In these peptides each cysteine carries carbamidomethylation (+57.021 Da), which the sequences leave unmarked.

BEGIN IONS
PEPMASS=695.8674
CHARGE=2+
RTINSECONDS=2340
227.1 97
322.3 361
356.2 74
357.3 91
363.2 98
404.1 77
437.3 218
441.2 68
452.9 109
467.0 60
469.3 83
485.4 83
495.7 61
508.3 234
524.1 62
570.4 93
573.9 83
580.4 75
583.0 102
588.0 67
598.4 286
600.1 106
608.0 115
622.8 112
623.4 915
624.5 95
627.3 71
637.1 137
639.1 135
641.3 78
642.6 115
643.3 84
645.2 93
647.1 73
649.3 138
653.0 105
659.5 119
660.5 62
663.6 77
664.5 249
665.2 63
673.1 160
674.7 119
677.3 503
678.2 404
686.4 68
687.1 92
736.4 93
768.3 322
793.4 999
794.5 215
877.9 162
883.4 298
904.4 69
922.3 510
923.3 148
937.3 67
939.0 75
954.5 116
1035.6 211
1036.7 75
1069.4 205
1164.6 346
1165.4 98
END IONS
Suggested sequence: ILELEGLDADFR, almost certain
Molecular formula: C62H99N15O21
Calculated monoisotopic mass: 1389.7140 Da
Precursor mass error: +4.5 ppm
Share of listed intensity explained: 59%
Bonds covered: 9 of 11
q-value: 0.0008
Species: Trypanosoma brucei
Neutral mass: 1389.720 Da
Ions assigned:
b(2)	227.1
y(2)	322.3
b(3)	356.2
y(3)	437.3
a(4)	441.2
b(4)	469.3
y(4)	508.3
a(5)	570.4
b(5)-H2O	580.4
y(10)²⁺	583.0
b(5)	598.4
y(5)	623.4
y(5) isotope	624.5
precursor-H2O²⁺	687.1
y(6)	736.4
b(7)	768.3
y(7)	793.4
y(7) isotope	794.5
b(8)	883.4
y(8)-H2O	904.4
y(8)	922.3
y(8) isotope	923.3
b(9)	954.5
y(9)	1035.6
y(9) isotope	1036.7
b(10)	1069.4
y(10)	1164.6

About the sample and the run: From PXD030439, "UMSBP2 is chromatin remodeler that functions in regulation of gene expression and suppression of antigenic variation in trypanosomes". Organism: Trypanosoma brucei. Sample details: material: cell lysate; treatment: affinity pull-down with TbUMSBP2 bait; extract: high-salt eluate, SDS-PAGE gel band, tryptic digest. Cleavage enzyme: trypsin. Setup: LTQ Orbitrap, CID. The fragment scans are low resolution (about ±0.5 m/z).